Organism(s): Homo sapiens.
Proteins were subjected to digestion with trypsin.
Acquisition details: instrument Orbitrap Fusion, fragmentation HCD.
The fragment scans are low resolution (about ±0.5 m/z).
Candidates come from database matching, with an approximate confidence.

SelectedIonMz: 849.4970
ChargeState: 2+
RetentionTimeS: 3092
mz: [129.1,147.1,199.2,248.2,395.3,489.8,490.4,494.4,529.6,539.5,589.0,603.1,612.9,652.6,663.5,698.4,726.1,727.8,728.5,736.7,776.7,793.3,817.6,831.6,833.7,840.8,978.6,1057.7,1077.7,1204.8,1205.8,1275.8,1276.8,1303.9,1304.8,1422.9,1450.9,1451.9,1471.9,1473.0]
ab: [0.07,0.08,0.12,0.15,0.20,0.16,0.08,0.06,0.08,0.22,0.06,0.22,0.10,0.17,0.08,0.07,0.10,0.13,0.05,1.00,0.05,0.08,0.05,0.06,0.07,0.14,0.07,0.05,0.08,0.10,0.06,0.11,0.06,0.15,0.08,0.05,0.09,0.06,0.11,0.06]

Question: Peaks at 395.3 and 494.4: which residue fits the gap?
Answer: Gap of 99.1 observed, consistent with residue mass 99.1 for valine (V).

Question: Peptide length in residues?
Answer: Its length is 15 residues.

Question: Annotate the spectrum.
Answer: 147.1 y1, 248.2 y2, 395.3 y3, 494.4 y4, 698.4 y6, 1471.9 y13, 736.7 y13++, 793.3 y14++, 1057.7 b10, 529.6 b10++, 1204.8 b11, 603.1 b11++, 1303.9 b12, 652.6 b12++, 1450.9 b13, 726.1 b13++, 776.7 b14++, 129.1 y1-H2O, 727.8 y13-H2O++, 199.2 a2, 1275.8 a12, 1422.9 a13, 840.8 precursor-H2O++, 1205.8 b11 isotope, 1304.8 b12 isotope, 1451.9 b13 isotope, 1473.0 y13 isotope

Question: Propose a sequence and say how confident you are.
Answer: LLPHIRGNVGFVFTK, confident, 99%